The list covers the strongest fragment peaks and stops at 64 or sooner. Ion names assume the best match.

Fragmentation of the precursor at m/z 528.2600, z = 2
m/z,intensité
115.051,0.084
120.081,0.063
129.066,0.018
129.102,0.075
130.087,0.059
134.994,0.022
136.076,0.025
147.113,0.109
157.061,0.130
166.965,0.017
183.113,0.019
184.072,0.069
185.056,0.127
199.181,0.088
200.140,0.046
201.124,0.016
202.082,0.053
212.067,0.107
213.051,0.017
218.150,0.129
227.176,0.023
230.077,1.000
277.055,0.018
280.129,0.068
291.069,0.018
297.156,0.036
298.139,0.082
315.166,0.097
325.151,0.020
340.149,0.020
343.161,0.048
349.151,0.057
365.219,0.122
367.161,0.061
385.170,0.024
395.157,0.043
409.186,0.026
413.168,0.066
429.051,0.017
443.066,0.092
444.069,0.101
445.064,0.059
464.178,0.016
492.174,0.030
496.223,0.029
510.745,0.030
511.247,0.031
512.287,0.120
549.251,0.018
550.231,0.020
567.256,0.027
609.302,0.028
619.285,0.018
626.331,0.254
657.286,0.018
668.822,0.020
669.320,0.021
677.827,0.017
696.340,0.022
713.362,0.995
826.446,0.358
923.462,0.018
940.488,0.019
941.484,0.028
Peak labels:
147.113	y1+
218.150	y2+
365.219	y3+
512.287	y4+
626.331	y5+
713.362	y6+
826.446	y7+
940.488	y8+
230.077	b2+
343.161	b3+
129.102	y1-H2O+
130.087	y1-NH3+
200.140	y2-H2O+
201.124	y2-NH3+
609.302	y5-NH3+
696.340	y6-NH3+
923.462	y8-NH3+
212.067	b2-H2O+
213.051	b2-NH3+
325.151	b3-H2O+
413.168	b4-NH3+
202.082	a2+
315.166	a3+
349.151	int. SNF
409.186	int. NFF
496.223	int. SNFF
120.081	F immonium
Candidate peptides:
1. N[+0.9840]NISNFFAK - 0.60
2. NN[+0.9840]ISNFFAK - 0.40
These differ only in where the modification sits.
Protein match: Sentrin-specific protease 6 (SENP6, Q9GZR1)
Protein positions: 574-582
Taxon: Homo sapiens

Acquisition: Derived from Homo sapiens. Digestion was done with trypsin. Ion dissociation was performed by HCD.